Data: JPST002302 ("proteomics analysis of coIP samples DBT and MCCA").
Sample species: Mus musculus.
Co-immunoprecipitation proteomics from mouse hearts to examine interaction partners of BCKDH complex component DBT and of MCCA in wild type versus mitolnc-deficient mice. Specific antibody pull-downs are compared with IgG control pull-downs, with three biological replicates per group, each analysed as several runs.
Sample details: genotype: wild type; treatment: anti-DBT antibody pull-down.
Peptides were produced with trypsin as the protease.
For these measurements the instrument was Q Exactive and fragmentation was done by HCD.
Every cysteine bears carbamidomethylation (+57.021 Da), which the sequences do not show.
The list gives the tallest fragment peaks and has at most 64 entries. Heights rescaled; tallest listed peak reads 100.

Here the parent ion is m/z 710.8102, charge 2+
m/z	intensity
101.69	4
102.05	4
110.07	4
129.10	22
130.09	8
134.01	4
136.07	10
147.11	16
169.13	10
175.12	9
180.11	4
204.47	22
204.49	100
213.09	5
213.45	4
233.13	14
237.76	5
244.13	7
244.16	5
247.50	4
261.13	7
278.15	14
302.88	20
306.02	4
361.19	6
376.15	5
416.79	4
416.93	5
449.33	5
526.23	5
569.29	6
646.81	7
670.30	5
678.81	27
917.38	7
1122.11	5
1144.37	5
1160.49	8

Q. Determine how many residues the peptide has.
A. A total of 11 residues.

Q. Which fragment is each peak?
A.
147.11,y1
278.15,y2
526.23,y4
917.38,y7
1160.49,y9
261.13,b2
376.15,b3
129.10,y1-H2O
130.09,y1-NH3
361.19,y3-CH4SO
569.29,b5-CH4SO
233.13,a2
678.81,precursor-CH4SO++
102.05,immonium E

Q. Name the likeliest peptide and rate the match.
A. M[Oxidation]LDKEDFTM[Oxidation]MK [high]

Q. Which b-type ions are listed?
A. b2 and b3.

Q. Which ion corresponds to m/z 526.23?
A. m/z 526.23, ion y4, the last 4 residues (TMMK), charge 1+.

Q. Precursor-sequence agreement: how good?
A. Error in ppm: -1.8 (calculated m/z 710.8115).